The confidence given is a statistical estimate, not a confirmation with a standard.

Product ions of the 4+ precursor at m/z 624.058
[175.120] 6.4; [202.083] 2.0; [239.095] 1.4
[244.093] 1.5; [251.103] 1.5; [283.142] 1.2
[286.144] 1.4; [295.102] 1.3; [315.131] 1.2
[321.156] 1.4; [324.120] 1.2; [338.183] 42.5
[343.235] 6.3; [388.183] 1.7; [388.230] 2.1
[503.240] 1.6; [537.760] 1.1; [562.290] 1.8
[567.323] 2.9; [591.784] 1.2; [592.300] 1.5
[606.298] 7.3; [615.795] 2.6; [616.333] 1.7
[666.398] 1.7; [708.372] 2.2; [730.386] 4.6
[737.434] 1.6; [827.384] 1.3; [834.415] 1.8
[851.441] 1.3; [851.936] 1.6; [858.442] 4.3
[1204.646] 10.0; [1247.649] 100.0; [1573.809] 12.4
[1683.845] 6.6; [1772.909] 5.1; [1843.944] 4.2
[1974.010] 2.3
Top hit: GVYSNEAAQGTGPHASSAAAVSHPVK
Est. probability: 90%
Mods: none; Molecular formula: C106H165N33O37; Theoretical neutral mass: 2492.2044 Da; Matched intensity: 18%; Bonds covered: 9 of 25; Precursor neutral mass: 2492.203 Da; Residues whose order the peaks leave open: G1-E6, G10-T11, G12-A19, S22-H23, P24-K26
Annotation: 1573.809 y17; 1683.845 y18-H2O; 343.235 y3; 1772.909 y19; 1843.944 y20; 567.323 y5; 708.372 y15^2; 666.398 y6; 737.434 y7; 851.936 y18^2 13C; 851.441 y18^2

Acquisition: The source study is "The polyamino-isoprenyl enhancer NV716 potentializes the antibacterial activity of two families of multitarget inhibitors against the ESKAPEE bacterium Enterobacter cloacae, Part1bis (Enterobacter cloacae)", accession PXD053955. The sample was sourced from Enterobacter cloacae. Sample conditions: strain: ATCC 23355; material: cell lysate; extract: streptavidin enrichment of click-labelled proteins. The peptides come from proteins digested with trypsin. Acquired on Q Exactive Plus. Fragments with a clear isotope pattern were recalculated as singly charged ions.